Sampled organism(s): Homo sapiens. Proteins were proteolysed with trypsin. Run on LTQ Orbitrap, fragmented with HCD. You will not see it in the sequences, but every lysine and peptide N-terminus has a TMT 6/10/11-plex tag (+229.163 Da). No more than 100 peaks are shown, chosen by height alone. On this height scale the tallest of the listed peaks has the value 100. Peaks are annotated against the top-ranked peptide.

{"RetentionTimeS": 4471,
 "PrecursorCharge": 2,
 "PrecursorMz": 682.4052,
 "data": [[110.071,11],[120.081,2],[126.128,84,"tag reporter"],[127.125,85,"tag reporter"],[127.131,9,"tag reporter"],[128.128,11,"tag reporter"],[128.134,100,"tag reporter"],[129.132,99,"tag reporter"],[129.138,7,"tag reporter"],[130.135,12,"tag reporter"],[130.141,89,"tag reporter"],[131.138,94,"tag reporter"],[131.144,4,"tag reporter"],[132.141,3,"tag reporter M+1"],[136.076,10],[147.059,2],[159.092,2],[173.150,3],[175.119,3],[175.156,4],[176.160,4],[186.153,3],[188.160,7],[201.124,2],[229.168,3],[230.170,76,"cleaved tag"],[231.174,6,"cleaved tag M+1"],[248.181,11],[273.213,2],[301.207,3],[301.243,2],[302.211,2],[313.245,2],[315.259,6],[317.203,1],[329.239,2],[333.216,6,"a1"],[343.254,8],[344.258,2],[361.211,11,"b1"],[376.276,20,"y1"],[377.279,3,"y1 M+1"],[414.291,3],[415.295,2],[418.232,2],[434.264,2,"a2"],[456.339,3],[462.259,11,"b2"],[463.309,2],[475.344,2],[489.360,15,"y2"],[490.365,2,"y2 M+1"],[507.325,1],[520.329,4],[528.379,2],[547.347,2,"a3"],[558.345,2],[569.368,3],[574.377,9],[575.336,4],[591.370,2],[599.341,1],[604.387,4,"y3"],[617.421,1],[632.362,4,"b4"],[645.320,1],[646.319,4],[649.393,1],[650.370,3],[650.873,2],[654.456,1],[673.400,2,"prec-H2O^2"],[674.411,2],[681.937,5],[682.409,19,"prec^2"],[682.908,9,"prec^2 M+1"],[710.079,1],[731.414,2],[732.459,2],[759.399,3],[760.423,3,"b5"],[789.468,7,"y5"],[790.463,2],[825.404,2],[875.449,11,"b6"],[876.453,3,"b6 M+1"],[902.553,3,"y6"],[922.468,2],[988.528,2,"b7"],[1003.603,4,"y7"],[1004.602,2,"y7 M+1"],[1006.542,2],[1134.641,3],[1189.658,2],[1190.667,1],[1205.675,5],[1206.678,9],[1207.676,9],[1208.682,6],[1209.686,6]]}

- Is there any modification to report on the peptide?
  No reportable modification.

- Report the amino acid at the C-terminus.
  Lysine, K.

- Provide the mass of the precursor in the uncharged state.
  The neutral mass is 1362.796 Da, from (m/z − 1.00728) × 2.

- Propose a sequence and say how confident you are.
  MTLGQDLK
Confidence in the match: confident
Other candidates: -